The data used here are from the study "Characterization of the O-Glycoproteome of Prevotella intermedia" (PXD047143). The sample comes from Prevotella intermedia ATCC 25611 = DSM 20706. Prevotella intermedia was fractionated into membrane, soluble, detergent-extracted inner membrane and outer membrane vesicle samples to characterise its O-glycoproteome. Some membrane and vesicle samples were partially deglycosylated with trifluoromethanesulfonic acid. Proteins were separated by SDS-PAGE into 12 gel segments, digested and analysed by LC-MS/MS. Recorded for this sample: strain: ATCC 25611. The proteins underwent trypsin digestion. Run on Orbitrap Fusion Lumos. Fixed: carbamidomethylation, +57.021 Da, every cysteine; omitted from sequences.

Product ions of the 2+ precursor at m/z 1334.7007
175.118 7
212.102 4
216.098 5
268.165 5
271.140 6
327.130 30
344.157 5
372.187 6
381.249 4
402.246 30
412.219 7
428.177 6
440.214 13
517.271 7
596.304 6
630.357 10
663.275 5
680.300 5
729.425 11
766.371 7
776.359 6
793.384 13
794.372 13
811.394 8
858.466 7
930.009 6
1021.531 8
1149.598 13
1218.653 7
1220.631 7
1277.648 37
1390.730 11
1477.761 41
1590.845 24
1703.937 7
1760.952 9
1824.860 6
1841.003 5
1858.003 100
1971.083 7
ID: GVNTPNDLPGLLSLGAQYEVLDNLR
Reliability: very strong, 99%
Calculated monoisotopic mass: 2667.3868 Da | Mass error: +0.0 ppm | Bonds covered: 19 of 24 | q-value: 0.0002 | Order not shown by the fragments: G1-N3, P5-D7, N23-L24
Identified fragments:
mz,ion
1858.003,y_17
1477.761,y_13
1277.648,y_11
402.246,y_3
327.130,internal-PND
1590.845,y_14
1149.598,y_9
440.214,internal-PNDL
793.384,b_8-H2O
794.372,b_8-NH3
729.425,y_6
1390.730,y_12
630.357,y_5
1760.952,y_16
1021.531,y_8
811.394,b_8
412.219,internal-VNTP
1220.631,y_10
517.271,y_4
1703.937,y_15
858.466,y_7
1971.083,y_18
175.118,y_1
428.177,internal-TPND
372.187,b_4
271.140,b_3
216.098,internal-NT
268.165,internal-LPG
680.300,b_7-H2O
212.102,internal-PN
381.249,internal-LPGL